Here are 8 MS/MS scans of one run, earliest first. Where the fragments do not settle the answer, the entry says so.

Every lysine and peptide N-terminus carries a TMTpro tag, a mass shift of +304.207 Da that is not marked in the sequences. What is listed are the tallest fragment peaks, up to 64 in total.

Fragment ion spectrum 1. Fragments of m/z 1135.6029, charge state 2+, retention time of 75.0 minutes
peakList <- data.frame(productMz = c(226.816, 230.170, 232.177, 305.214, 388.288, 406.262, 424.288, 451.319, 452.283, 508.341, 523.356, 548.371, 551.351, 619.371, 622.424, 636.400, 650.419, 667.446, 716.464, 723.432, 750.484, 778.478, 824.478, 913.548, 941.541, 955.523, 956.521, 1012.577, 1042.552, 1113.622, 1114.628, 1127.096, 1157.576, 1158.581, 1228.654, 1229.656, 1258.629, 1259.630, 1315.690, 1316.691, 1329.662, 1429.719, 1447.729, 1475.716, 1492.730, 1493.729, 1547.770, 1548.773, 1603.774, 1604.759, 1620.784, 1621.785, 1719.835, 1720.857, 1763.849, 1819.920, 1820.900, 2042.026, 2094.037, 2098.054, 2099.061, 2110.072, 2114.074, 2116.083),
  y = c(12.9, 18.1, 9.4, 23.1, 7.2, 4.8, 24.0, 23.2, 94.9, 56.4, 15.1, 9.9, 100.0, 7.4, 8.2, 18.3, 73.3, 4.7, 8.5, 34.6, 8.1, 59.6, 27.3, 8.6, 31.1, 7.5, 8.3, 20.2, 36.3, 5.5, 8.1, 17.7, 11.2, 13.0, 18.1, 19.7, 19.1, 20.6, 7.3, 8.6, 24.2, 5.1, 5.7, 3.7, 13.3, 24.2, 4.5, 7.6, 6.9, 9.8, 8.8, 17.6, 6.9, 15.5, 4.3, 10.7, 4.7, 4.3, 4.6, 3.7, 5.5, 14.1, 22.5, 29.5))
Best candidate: FVVQYATDSMTSQGK
How sure: 99%
Fragment annotation: 305.214 (cleaved tag), 424.288 (a1), 451.319 (y1), 452.283 (b1), 508.341 (y2), 523.356 (a2), 551.351 (b2), 619.371 (y3-NH3), 622.424 (a3), 636.400 (y3), 650.419 (b3), 723.432 (y4), 750.484 (a4), 778.478 (b4), 824.478 (y5), 913.548 (a5), 941.541 (b5), 955.523 (y6), 956.521 (y6 isotope), 1012.577 (b6), 1042.552 (y7), 1113.622 (b7), 1127.096 (precursor-NH3^2), 1157.576 (y8), 1158.581 (y8 isotope), 1228.654 (b8), 1229.656 (b8 isotope), 1258.629 (y9), 1259.630 (y9 isotope), 1315.690 (b9), 1316.691 (b9 isotope), 1329.662 (y10), 1492.730 (y11), 1547.770 (b11), 1548.773 (b11 isotope), 1620.784 (y12)

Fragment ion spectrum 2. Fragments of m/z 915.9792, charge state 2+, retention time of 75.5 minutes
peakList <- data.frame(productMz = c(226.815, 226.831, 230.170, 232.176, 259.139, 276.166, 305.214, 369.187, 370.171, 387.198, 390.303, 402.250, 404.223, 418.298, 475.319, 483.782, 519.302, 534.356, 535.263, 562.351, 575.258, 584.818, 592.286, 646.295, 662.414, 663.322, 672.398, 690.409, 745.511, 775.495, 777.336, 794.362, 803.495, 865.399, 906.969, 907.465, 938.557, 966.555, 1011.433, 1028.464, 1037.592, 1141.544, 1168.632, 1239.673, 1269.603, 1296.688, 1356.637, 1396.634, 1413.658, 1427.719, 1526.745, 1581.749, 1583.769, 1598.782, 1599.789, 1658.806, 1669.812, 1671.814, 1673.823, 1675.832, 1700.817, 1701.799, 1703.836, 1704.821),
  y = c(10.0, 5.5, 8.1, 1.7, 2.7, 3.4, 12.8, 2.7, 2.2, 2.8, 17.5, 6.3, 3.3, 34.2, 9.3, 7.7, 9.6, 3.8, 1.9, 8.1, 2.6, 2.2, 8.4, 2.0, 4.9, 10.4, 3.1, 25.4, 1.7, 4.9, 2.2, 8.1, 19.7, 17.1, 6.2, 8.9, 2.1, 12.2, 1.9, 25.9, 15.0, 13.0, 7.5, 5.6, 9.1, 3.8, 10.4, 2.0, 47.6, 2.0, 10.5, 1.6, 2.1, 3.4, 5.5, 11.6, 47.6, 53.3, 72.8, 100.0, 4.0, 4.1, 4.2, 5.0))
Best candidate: LGSQIYAMAGMQTR
How sure: 99%
Fragment annotation: 259.139 (y2-NH3), 276.166 (y2), 305.214 (cleaved tag), 387.198 (y3-NH3), 390.303 (a1), 404.223 (y3), 418.298 (b1), 475.319 (b2), 534.356 (a3), 535.263 (y4), 562.351 (b3), 575.258 (y5-NH3), 592.286 (y5), 646.295 (y6-NH3), 662.414 (a4), 663.322 (y6), 672.398 (b4-H2O), 690.409 (b4), 775.495 (a5), 777.336 (y7-NH3), 794.362 (y7), 803.495 (b5), 865.399 (y8), 906.969 (precursor-H2O^2), 907.465 (precursor-NH3^2), 938.557 (a6), 966.555 (b6), 1011.433 (y9-NH3), 1028.464 (y9), 1037.592 (b7), 1141.544 (y10), 1168.632 (b8), 1239.673 (b9), 1269.603 (y11), 1296.688 (b10), 1356.637 (y12), 1396.634 (y13-NH3), 1413.658 (y13), 1427.719 (b11)

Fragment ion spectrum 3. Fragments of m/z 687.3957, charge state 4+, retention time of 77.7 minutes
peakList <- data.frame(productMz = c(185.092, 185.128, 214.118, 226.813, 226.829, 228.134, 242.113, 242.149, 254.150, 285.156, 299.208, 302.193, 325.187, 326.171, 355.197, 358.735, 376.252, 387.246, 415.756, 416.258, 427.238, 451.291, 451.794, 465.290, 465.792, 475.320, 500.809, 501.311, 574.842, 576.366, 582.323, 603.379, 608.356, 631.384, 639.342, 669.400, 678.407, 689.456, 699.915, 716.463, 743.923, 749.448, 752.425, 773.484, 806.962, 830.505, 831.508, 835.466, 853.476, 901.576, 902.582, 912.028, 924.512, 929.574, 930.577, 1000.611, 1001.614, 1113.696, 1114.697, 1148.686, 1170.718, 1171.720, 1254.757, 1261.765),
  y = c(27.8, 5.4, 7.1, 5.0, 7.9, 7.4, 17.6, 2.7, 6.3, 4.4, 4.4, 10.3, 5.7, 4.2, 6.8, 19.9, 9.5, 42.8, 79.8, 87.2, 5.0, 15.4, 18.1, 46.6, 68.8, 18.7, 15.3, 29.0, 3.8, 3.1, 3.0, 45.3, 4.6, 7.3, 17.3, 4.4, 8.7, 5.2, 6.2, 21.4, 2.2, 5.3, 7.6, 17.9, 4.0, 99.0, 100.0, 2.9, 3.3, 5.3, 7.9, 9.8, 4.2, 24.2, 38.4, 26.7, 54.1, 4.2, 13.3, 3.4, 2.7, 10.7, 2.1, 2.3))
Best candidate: NYGITAPIDVHLMVKPVDR
How sure: 90%
Fragment annotation: 500.809 (y6-NH3^2), 574.842 (y7^2), 582.323 (b2), 608.356 (y13^3), 631.384 (y8^2), 639.342 (b3), 699.915 (y9^2), 749.448 (y10^2), 752.425 (b4), 806.962 (y11^2), 835.466 (b5-H2O), 853.476 (b5), 912.028 (y13^2), 924.512 (b6), 1000.611 (y6-NH3), 1148.686 (y7), 1261.765 (y8)

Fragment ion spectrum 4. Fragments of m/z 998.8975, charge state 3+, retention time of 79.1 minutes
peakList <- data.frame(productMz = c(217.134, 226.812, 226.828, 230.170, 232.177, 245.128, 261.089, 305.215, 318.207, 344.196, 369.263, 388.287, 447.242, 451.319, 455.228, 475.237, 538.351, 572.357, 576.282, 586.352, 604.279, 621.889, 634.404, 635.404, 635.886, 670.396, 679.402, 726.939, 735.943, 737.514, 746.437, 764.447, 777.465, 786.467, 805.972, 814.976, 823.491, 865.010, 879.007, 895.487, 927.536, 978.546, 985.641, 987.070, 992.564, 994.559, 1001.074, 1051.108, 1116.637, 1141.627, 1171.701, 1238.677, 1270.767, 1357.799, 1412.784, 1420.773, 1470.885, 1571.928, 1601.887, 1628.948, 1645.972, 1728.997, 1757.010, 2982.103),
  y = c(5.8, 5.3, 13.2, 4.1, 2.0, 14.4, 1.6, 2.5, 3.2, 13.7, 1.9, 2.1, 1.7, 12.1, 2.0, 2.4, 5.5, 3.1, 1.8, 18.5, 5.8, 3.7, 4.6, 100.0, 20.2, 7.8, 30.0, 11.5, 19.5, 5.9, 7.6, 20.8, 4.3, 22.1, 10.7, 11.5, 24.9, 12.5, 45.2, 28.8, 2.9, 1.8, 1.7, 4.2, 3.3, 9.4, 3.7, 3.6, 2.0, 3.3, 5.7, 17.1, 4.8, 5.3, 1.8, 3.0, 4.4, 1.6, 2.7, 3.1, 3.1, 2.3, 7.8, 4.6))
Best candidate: KFTGEVSLTGQPFVMEPSK
How sure: 99%
Fragment annotation: 217.134 (PF-CO internal), 245.128 (PF internal), 261.089 (ME internal), 305.215 (cleaved tag), 318.207 (y3^2), 344.196 (PFV internal), 369.263 (b1^2), 451.319 (y1), 475.237 (PFVM internal), 538.351 (y2), 586.352 (b5^2), 604.279 (PFVME internal), 635.404 (y3), 635.886 (b6^2), 670.396 (b7-H2O^2), 679.402 (b7^2), 726.939 (b8-H2O^2), 735.943 (b8^2), 737.514 (b1), 746.437 (y4-H2O), 764.447 (y4), 777.465 (b9-H2O^2), 786.467 (b9^2), 805.972 (b10-H2O^2), 814.976 (b10^2), 879.007 (b11^2), 895.487 (y5), 927.536 (b12^2), 985.641 (b3), 992.564 (b13-NH3^2), 994.559 (y6), 1001.074 (b13^2), 1141.627 (y7), 1171.701 (b5), 1238.677 (y8), 1270.767 (b6), 1357.799 (b7), 1470.885 (b8), 1571.928 (b9), 1628.948 (b10), 1757.010 (b11)

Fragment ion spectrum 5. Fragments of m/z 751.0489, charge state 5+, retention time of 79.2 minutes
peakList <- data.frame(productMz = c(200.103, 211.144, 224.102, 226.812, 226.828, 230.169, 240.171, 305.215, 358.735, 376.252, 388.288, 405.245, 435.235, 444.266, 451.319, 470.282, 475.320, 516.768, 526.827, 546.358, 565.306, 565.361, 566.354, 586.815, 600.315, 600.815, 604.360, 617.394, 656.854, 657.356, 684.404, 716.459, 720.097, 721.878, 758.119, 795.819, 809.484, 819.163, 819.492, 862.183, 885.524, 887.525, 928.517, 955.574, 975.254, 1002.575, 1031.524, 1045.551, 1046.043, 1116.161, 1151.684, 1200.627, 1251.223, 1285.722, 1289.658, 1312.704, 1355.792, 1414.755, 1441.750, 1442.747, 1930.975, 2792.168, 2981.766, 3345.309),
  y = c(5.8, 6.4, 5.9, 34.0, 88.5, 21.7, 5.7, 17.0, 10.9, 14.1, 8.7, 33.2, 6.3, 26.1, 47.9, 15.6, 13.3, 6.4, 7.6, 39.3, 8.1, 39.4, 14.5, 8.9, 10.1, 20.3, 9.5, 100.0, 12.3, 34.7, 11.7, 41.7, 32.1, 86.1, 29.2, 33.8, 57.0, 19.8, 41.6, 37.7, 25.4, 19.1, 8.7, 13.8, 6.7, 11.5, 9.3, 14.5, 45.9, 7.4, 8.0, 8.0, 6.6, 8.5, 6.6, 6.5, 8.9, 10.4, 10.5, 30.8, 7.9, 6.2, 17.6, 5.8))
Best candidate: AVAAVNGPIAQALIGKDAKDQAGIDK
How sure: 45%
Competing matches: AVAAVNGPIAQAILGKDAKDQAGIDK [45%]
Fragment annotation, taking the likeliest candidate: 305.215 (cleaved tag), 376.252 (b1), 451.319 (y1), 475.320 (b2), 546.358 (b3), 617.394 (b4), 716.459 (b5), 720.097 (y12^3), 819.163 (y15^3), 819.492 (y15^3 isotope), 885.524 (y17^3), 887.525 (b7), 955.574 (y19^3), 1151.684 (b10-NH3)
Likely interfering peptide: MREFYPALEPFNK (3+), giving 565.361 (y2), 809.484 (y4), 1031.524 (b5), 1312.704 (b8), 1441.750 (b9)

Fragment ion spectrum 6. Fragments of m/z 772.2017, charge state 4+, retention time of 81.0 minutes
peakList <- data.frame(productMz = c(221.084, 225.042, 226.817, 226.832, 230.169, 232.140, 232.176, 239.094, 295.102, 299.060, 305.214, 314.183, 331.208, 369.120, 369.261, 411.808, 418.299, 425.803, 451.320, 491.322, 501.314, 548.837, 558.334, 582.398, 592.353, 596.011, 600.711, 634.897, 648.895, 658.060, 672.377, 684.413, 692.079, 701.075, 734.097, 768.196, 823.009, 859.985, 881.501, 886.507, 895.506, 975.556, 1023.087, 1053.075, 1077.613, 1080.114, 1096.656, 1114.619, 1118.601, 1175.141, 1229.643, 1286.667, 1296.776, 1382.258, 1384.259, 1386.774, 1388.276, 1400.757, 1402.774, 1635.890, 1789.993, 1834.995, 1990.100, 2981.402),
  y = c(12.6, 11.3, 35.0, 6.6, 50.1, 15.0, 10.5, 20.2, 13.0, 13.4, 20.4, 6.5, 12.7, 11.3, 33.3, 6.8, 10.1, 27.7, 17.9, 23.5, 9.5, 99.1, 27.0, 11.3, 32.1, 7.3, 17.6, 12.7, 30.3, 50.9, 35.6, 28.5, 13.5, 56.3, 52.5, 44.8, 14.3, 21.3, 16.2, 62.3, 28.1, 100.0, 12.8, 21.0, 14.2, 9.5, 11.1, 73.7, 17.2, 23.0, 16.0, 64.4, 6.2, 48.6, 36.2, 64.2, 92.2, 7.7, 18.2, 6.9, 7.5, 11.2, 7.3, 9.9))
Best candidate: KLMDSIAKGDEVLTNGGLVGR
How sure: 99%
Fragment annotation: 232.140 (y2), 305.214 (cleaved tag), 314.183 (y3-NH3), 331.208 (y3), 369.261 (b1^2), 425.803 (b2^2), 491.322 (b3^2), 501.314 (y5), 548.837 (b4^2), 558.334 (y6), 592.353 (b5^2), 600.711 (b8^3), 648.895 (b6^2), 658.060 (b10^3), 672.377 (y7), 684.413 (b7^2), 701.075 (b11^3), 734.097 (b12^3), 859.985 (y14^2), 881.501 (b17^3), 886.507 (y9), 895.506 (y15^2), 1053.075 (y18^2), 1096.656 (b4), 1114.619 (y11), 1118.601 (y19^2), 1175.141 (y20^2), 1229.643 (y12), 1286.667 (y13), 1296.776 (b6), 1789.993 (y15)

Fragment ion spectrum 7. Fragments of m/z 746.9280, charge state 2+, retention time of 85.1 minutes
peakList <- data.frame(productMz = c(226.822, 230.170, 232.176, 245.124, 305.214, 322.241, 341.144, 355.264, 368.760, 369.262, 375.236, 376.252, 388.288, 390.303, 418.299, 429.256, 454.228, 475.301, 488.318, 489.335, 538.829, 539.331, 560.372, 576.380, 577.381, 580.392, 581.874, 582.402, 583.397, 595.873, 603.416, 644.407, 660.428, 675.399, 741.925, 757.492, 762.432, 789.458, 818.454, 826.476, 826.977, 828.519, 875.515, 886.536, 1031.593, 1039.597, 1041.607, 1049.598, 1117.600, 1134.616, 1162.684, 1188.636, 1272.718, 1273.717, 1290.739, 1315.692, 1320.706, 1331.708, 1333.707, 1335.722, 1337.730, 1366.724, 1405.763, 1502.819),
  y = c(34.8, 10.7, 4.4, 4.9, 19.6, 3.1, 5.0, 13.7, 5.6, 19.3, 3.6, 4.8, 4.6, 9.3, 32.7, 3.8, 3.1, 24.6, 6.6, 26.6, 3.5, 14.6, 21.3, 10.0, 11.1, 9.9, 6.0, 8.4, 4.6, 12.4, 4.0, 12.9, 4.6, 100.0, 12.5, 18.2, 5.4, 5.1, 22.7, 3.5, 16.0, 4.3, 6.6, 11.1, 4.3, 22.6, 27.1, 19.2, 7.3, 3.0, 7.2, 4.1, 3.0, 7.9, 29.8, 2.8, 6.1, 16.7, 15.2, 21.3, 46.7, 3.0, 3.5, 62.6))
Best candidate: ALADSLMQLAR
How sure: 99%
Fragment annotation: 305.214 (cleaved tag), 376.252 (b1), 489.335 (b2), 560.372 (b3), 675.399 (b4), 762.432 (b5), 818.454 (y7), 875.515 (b6), 1117.600 (y10), 1134.616 (b8)

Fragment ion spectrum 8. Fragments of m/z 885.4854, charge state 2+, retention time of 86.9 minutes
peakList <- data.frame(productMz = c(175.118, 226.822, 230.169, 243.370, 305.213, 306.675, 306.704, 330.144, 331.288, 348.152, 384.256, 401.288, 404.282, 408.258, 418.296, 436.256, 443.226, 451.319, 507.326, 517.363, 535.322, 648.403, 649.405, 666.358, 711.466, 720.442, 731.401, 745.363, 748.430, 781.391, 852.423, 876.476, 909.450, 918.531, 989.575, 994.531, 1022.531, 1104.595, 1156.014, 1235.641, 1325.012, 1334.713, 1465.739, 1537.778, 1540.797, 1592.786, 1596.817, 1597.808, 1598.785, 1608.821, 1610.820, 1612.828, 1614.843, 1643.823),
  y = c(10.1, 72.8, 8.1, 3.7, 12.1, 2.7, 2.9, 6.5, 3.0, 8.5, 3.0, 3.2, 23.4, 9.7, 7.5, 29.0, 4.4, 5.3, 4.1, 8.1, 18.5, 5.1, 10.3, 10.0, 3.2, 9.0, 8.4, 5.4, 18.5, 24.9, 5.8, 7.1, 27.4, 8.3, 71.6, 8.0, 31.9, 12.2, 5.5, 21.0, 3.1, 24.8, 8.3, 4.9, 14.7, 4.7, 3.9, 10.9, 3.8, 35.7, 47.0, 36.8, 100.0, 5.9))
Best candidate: MVMDAGLPYSILR
How sure: 99%
Fragment annotation: 175.118 (y1), 305.213 (cleaved tag), 330.144 (PYS-H2O internal), 348.152 (PYS internal), 384.256 (y3-NH3), 401.288 (y3), 408.258 (a1), 436.256 (b1), 507.326 (a2), 535.322 (b2), 666.358 (b3), 731.401 (y6-NH3), 748.430 (y6), 781.391 (b4), 852.423 (b5), 876.476 (precursor-H2O^2), 909.450 (b6), 918.531 (y8), 989.575 (y9), 994.531 (a7), 1022.531 (b7), 1104.595 (y10), 1235.641 (y11), 1334.713 (y12)

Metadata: Enzyme: trypsin. These spectra were measured on Orbitrap Fusion Lumos.